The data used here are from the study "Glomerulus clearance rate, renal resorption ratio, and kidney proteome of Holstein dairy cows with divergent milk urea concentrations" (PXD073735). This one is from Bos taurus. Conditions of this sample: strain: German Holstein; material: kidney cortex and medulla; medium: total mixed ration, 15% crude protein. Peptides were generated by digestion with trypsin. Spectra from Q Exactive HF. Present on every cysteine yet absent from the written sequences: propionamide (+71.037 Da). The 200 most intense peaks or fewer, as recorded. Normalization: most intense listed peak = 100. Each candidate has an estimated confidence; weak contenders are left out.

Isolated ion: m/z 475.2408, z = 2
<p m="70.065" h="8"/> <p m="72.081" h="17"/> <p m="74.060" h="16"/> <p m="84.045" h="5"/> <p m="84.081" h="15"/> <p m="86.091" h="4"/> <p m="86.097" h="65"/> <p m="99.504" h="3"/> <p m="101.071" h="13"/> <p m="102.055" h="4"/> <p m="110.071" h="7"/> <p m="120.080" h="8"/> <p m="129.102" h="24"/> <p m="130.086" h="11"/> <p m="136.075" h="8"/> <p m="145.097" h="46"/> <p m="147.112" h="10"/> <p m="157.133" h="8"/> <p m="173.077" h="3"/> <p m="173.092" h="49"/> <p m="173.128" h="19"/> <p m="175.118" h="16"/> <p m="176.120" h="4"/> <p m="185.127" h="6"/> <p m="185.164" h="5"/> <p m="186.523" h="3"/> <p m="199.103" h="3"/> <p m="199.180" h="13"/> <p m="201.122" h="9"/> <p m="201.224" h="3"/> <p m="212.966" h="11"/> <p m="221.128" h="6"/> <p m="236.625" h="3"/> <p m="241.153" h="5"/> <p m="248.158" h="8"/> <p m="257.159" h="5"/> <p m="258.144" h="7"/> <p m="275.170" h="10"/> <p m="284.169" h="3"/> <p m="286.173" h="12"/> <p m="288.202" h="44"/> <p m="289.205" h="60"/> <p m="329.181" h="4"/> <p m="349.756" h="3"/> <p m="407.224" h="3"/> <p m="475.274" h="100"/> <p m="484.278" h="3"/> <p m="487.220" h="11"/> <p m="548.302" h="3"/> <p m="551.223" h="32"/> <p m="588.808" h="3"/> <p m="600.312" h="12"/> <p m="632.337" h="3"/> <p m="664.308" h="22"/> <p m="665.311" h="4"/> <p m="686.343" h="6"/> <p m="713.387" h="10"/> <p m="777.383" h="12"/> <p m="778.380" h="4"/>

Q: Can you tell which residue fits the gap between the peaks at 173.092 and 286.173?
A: For a gap of 113.081, the match is leucine or isoleucine (L/I), with residue mass 113.084.

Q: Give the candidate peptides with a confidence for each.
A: TALLNM[+15.9949]DR
Probability: 98%

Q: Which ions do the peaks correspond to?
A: 74.06 a(1), 86.10 imm. L/I, 145.10 a(2), 173.09 b(2), 175.12 y(1), 176.12 y(1) M+1, 286.17 b(3), 551.22 y(4), 600.31 y(5)-CH4SO, 664.31 y(5), 665.31 y(5) M+1

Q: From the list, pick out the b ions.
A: b2 and b3.

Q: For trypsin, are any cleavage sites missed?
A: No.

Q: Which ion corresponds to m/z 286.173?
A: The peak at m/z 286.173 is the ion b(3), which here means the first 3 residues (TAL), charge 1+.

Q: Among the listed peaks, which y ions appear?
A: y1, y4 and y5.